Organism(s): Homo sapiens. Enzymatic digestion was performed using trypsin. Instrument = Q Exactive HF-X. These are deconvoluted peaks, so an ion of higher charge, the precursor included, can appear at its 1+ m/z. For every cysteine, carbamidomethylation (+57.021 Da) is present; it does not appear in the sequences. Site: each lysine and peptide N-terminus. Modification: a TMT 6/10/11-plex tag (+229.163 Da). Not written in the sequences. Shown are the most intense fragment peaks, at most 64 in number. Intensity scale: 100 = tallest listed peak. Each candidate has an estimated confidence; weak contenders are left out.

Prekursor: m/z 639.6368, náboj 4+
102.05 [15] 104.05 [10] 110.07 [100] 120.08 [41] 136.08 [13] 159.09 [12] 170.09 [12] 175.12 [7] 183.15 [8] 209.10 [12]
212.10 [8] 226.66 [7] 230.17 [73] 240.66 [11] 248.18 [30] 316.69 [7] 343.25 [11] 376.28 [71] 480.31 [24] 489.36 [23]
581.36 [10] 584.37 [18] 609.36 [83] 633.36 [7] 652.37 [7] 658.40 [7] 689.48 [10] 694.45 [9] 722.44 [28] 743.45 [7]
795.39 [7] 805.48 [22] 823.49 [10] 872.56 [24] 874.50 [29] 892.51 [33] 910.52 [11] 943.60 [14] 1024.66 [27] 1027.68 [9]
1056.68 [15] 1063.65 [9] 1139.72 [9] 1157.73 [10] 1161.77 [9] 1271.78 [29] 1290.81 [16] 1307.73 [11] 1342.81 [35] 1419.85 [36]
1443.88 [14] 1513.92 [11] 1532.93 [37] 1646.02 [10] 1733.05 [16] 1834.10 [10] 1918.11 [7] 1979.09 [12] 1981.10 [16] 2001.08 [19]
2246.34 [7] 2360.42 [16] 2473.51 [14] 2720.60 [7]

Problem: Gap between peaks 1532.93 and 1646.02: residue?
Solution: The distance between the peaks is 113.09, which fits the residue mass of leucine or isoleucine (L/I), 113.08.

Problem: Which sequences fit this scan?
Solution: LHELTSLLEEKDSLIK, near certain, 99%

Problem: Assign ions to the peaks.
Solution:
y1	376.28
y2	489.36
y4	689.48
y6	1161.77
y7	1290.81
y8	1419.85
y9	1532.93
y10	1646.02
y11	1733.05
y12	1834.10
b1	343.25
b2	480.31
b2(2+)	240.66
b3	609.36
b4	722.44
b5	823.49
b6	910.52
b5-H2O	805.48
b6-H2O	892.51
a3	581.36
a4	694.45
imm. E	102.05
imm. H	110.07
whole tag	230.17